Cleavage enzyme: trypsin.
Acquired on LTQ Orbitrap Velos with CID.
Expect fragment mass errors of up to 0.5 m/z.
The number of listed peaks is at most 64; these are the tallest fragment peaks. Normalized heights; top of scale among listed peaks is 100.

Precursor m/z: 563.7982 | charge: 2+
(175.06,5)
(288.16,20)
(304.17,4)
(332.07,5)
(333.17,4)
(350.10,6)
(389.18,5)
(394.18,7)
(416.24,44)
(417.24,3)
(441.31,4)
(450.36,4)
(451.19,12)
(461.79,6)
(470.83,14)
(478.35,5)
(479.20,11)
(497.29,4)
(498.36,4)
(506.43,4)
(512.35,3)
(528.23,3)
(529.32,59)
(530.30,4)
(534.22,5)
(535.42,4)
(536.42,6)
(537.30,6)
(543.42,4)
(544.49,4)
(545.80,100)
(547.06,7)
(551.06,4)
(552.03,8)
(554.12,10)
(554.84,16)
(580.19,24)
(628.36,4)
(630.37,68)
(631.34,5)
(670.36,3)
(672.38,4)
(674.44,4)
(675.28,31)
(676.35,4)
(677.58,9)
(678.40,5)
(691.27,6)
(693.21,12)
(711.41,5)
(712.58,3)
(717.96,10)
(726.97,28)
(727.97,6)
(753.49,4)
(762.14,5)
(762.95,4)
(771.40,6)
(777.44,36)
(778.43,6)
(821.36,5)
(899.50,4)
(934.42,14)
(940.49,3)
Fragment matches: 175.06 is y1; 288.16 is y2; 332.07 is b3-H2O; 350.10 is b3; 389.18 is y6²⁺; 416.24 is y3; 417.24 is y3+i; 470.83 is y7²⁺; 479.20 is b4-H2O; 497.29 is b4; 512.35 is y4-NH3; 529.32 is y4; 530.30 is y4+i; 554.84 is precursor-H2O²⁺; 580.19 is b5-H2O; 630.37 is y5; 631.34 is y5+i; 693.21 is b6-H2O; 711.41 is b6; 777.44 is y6; 778.43 is y6+i; 821.36 is b7-H2O; 934.42 is b8-H2O; 940.49 is y7
Rank 1: EGYFTLQLR
Reliability: secure, 99%
Modifications: none | Chemical formula: C52H79N13O15 | Mass error: -0.0 ppm | Share of listed intensity explained: 52% | Cleavages seen: 7 of 8 | Precursor neutral mass: 1125.582 Da